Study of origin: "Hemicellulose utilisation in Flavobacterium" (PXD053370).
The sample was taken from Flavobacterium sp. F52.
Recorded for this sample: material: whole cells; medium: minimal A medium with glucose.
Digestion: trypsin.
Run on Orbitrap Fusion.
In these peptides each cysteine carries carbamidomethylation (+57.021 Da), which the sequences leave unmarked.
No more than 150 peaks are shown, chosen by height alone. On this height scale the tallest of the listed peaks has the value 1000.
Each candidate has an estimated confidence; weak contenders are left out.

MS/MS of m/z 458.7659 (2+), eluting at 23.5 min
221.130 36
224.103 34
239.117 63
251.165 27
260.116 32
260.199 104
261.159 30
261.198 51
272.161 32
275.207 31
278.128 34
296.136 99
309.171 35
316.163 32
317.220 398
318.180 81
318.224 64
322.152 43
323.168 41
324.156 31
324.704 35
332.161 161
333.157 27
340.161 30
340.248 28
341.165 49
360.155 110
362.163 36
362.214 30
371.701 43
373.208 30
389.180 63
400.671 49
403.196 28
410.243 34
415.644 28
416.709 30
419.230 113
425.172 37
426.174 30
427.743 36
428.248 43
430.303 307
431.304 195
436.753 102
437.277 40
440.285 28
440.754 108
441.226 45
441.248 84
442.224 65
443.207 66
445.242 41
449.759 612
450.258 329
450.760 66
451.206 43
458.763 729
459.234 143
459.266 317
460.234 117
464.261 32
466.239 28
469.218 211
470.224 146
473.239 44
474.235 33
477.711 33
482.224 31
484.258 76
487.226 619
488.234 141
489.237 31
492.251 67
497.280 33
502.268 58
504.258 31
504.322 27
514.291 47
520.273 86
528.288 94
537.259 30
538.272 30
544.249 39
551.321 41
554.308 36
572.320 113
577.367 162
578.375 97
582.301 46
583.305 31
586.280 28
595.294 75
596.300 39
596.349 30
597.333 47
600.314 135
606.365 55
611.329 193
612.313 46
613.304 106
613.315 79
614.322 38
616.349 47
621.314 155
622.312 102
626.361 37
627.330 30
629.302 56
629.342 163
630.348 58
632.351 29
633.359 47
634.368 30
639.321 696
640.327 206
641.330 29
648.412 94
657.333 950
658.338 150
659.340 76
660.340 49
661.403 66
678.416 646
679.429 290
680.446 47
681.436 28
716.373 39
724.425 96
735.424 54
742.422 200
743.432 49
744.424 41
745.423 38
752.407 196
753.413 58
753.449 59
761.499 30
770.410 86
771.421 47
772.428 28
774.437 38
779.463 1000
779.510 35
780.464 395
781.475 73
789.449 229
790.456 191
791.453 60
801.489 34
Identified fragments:
260.199	y2+ +LK
317.220	y3+ +G
430.303	y4+ +L
577.367	y5+ +F
678.416	y6+ +T
779.463	y7+ +T
239.117	b2+ +HT
340.161	b3+ +T
487.226	b4+ +F
600.314	b5+ +L
657.333	b6+ +G
770.410	b7+ +L
661.403	y6-NH3+
322.152	b3-H2O+
469.218	b4-H2O+
582.301	b5-H2O+
639.321	b6-H2O+
752.407	b7-H2O+
459.234	a4+
572.320	a5+
629.342	a6+
742.422	a7+
449.759	p-H2O++
458.763	p++
261.159	int FL
318.180	int FLG
419.230	int TFLG
318.224	y3+ isotope
450.258	p-H2O++ isotope
450.760	p-H2O++ 2nd isotope
459.266	p++ isotope
488.234	b4+ isotope
489.237	b4+ 2nd isotope
578.375	y5+ isotope
583.305	b5-H2O+ isotope
630.348	a6+ isotope
640.327	b6-H2O+ isotope
641.330	b6-H2O+ 2nd isotope
658.338	b6+ isotope
659.340	b6+ 2nd isotope
660.340	b6+ 3rd isotope
743.432	a7+ isotope
753.413	b7-H2O+ isotope
771.421	b7+ isotope
772.428	b7+ 2nd isotope
780.464	y7+ isotope
Best candidate: HTTFLGLK 0.99
Modifications: none | Formula: C43H69N11O11 | Share of listed intensity explained: 62%